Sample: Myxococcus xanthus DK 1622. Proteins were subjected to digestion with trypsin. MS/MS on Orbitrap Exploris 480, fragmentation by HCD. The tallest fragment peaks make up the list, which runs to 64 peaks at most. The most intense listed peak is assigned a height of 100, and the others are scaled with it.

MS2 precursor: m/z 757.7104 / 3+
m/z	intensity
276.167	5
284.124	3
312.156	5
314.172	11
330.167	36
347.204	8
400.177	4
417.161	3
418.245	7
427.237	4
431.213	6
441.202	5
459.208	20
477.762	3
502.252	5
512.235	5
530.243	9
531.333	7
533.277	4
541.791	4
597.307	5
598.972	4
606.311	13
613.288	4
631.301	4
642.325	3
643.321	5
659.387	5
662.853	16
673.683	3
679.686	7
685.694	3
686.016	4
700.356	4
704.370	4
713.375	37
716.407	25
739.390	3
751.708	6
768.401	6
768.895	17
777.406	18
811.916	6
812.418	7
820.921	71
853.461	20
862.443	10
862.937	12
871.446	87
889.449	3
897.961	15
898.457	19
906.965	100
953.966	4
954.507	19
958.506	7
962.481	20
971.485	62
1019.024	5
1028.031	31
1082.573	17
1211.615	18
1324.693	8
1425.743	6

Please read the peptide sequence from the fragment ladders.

Neutral precursor mass: 2270.109 Da, from m/z 757.7104 at charge 3+.

y ladder, starting at 19.018 for water plus a proton, read from the C-terminus:
y2 276.167: +257.149 = a gap that fits E + K, or R + T (order open)
y3 347.204: +71.037 = A
y4 418.245: +71.041 = A
y5 531.333: +113.088 = L/I
y6 659.387: +128.054 = Q
y7 716.407: +57.020 = G
y8 853.461: +137.054 = H
y9 954.507: +101.046 = T
y10 1082.573: +128.066 = Q
y11 1211.615: +129.042 = E
y12 1324.693: +113.078 = L/I
y13 1425.743: +101.050 = T
MH+ minus the last y ion: 845.37 = an unassigned stretch

Here is the b series, read from the N-terminus and starting from a proton (1.007):
b? 330.167: +329.160 = an unassigned stretch
b? 459.208: +129.041 = E
b? 530.243: +71.035 = A
b? 631.301: +101.058 = T

Given the precursor mass, the b ion at 631.301 and the y ion at 1425.743 break bonds that are 215.08 apart: a gap that fits N + T, or Q + S (order open)

Sequence with mass gaps: [gap 329.160]EAT[gap 215.08]TLEQTHGQLAA[gap 257.149]. L is written for L/I.

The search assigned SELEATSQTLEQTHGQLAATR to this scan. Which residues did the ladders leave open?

329.160 = SEL (calculated 329.159)
215.08 = SQ (calculated 215.091)
257.149 = TR (calculated 257.149)
The peptide's calculated mass is 2270.114 Da.

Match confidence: 0.99
Interpreted peaks: y2 276.167 | y3 347.204 | y4 418.245 | y5 531.333 | y6 659.387 | y7 716.407 | y8 853.461 | y8++ 427.237 | y9 954.507 | y9++ 477.762 | y10 1082.573 | y10++ 541.791 | y11 1211.615 | y11++ 606.311 | y12 1324.693 | y12++ 662.853 | y13 1425.743 | y13++ 713.375 | y14++ 777.406 | y15++ 820.921 | y16++ 871.446 | y17++ 906.965 | y18++ 971.485 | y19++ 1028.031 | b3 330.167 | b4 459.208 | b5 530.243 | b6 631.301 | y10-NH3++ 533.277 | y11-H2O++ 597.307 | y13-H2O++ 704.370 | y14-H2O++ 768.401 | y14-NH3++ 768.895 | y15-H2O++ 811.916 | y15-NH3++ 812.418 | y16-H2O++ 862.443 | y16-NH3++ 862.937 | y17-H2O++ 897.961 | y17-NH3++ 898.457 | y18-H2O++ 962.481 | y19-H2O++ 1019.024 | b3-H2O 312.156 | b4-H2O 441.202 | b5-H2O 512.235 | b6-H2O 613.288 | b18-H2O++ 953.966 | a4 431.213 | a5 502.252 | precursor-H2O+++ 751.708 | int. LEA 314.172